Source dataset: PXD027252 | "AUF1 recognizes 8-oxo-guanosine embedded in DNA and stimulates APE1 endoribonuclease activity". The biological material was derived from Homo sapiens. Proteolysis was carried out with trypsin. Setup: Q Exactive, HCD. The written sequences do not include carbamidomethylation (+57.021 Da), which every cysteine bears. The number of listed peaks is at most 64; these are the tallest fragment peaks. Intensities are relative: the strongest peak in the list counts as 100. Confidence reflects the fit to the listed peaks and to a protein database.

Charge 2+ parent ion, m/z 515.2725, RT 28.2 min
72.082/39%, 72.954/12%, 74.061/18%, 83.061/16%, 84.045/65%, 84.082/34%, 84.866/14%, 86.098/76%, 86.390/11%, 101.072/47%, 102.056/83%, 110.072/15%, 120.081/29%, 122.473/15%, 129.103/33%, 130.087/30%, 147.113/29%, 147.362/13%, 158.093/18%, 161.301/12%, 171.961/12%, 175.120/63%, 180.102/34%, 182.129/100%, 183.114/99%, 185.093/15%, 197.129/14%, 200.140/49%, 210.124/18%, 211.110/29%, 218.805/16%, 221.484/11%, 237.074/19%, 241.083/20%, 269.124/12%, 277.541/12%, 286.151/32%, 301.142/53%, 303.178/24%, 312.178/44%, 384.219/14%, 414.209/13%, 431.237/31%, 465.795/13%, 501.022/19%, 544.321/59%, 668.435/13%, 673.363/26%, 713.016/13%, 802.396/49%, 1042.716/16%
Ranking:
  QVEELQQR (confidence 0.99)
Modified residues: none; Calculated mass: 1028.5251 Da; Precursor mass error: +5.2 ppm; Bonds covered: 5 of 7; Protein: Partner of Y14 and mago (PYM1, Q9BRP8); Protein's organism: Homo sapiens; Observed mass: 1028.530 Da; Residues the ladder does not order: Q1-E3
Peak annotations:
y1	175.120
y2	303.178
y3	431.237
y4	544.321
y5	673.363
y1-NH3	158.093
y2-NH3	286.151
y3-NH3	414.209
b2-H2O	210.124
b2-NH3	211.110
a1	101.072
a2	200.140
immonium V	72.082
immonium E-H2O	84.045
immonium L/I	86.098
immonium E	102.056